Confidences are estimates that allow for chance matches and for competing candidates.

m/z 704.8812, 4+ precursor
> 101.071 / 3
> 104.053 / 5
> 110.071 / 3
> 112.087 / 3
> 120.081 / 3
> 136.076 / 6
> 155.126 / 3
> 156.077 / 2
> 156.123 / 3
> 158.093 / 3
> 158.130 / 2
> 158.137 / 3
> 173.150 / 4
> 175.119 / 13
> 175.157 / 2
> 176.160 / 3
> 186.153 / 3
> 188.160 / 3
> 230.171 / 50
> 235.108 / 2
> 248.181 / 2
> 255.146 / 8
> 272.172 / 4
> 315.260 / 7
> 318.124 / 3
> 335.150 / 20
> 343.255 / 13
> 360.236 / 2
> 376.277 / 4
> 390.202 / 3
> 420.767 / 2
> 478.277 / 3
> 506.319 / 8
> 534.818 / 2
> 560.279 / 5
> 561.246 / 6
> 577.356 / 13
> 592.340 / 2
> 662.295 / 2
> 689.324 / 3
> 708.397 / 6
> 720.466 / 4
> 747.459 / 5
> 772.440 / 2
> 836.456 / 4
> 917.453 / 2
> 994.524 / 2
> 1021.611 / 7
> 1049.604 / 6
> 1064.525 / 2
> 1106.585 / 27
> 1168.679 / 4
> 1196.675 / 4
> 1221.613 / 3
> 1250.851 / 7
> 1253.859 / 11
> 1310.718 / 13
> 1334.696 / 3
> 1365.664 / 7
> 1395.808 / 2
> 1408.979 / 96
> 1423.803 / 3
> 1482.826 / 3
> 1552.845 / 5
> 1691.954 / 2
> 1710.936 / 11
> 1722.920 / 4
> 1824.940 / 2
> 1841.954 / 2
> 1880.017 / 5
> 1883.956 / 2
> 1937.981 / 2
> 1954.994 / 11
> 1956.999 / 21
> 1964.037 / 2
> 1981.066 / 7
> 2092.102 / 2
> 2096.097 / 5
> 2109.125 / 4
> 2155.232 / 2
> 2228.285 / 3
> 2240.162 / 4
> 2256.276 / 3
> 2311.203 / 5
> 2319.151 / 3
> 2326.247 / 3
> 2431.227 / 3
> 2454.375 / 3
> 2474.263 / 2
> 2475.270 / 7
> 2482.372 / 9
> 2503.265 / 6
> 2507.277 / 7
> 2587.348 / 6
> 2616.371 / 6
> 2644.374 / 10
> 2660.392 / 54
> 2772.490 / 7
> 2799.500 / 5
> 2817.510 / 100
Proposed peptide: [TMT6plex]-LYAMQTGMK[TMT6plex]IDSK[TMT6plex]TPEC[Carbamidomethyl]R
Probability: 0.99
Mods: a TMT 6/10/11-plex tag on the N-terminus, a TMT 6/10/11-plex tag on K9, a TMT 6/10/11-plex tag on K13 and carbamidomethylation on C17
Molecular formula: C113[13C]12H209N28[15N]3O35S3
Mass error: -1.6 ppm
Explained intensity: 34%
Backbone bonds with an ion: 15 of 17
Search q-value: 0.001
From protein: Vacuolar protein sorting-associated protein VTA1 homolog (VTA1, Q9NP79)
Location: 40-57
Stretches of unproven order: S12-K13, P15-E16
Annotated peaks:
230.171 whole tag
1106.585 y(7)
335.150 y(2)
577.356 b(3)
175.119 y(1)
343.255 b(1)
1710.936 b(11)
2482.372 b(16)
506.319 b(2)
1981.066 y(13)
315.260 a(1)
136.076 Y immonium
708.397 b(4)
561.246 y(4)
1880.017 y(12)
2311.203 y(16)
104.053 M immonium
2240.162 y(15)
836.456 b(5)
2109.125 y(14)
2454.375 a(16)
1482.826 b(9)
101.071 Q immonium
1221.613 y(8)
158.093 y(1)-NH3
112.087 R-NH3 immonium
318.124 y(2)-NH3
2228.285 a(14)
1334.696 y(9)
2256.276 b(14)
2155.232 b(13)
2474.263 y(17)
1964.037 y(13)-NH3
994.524 b(7)
2092.102 y(14)-NH3
662.295 y(5)
1691.954 y(10)

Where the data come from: The sample was sourced from Homo sapiens. Recorded for this sample: strain: iPSC line with NKX2-1 GFP and SFTPC tdTomato reporters; material: iPSC-derived alveolar epithelial type 2 cells; genotype: doxycycline-inducible KRAS G12D in AAVS1; extract: whole proteome; tmt mix: doxycycline vs vehicle. Protease: trypsin. MS used: Q Exactive HF-X. Note that fragments of known charge are reported as if singly charged.